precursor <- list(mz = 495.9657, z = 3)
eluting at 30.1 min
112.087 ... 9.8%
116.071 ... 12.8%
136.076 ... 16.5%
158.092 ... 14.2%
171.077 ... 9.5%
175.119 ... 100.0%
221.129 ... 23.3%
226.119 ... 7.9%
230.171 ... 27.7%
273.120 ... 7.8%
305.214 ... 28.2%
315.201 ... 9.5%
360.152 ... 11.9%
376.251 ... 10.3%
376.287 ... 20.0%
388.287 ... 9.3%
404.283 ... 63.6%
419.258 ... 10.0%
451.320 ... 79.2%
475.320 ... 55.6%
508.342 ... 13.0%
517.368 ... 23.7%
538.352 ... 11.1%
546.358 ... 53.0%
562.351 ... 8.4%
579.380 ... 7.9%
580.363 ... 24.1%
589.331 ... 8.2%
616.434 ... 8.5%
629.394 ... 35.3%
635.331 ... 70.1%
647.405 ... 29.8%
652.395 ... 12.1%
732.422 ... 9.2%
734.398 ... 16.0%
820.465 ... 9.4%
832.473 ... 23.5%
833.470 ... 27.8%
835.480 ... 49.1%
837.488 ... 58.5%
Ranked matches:
1. (tmtpro)-VAATASTEK(tmtpro) | 99%
Molecular formula: C52[13C]14H114N12[15N]4O21
Intensity explained: 39%
Bonds covered: 6 of 8
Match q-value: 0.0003
Protein's organism: Arabidopsis thaliana
Order taken from the database: A5-T7
Peaks accounted for: y1 451.320, b1 404.283, b2 475.320, b3 546.358, b4-18 629.394, b4 647.405, whole tag 305.214, y2 580.363, a1 376.287, y2-18 562.351

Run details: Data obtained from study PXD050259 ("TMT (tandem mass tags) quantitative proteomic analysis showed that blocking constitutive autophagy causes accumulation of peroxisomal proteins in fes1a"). Sample organism: Arabidopsis thaliana. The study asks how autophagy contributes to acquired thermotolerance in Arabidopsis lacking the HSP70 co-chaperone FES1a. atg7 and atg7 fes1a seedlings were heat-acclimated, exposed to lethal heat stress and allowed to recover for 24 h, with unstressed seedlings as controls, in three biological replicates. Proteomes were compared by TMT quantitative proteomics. Experimental condition: material: seedlings; medium: MS solid medium. For digestion, trypsin was used. MS instrument: Q Exactive HF | fragmentation: HCD.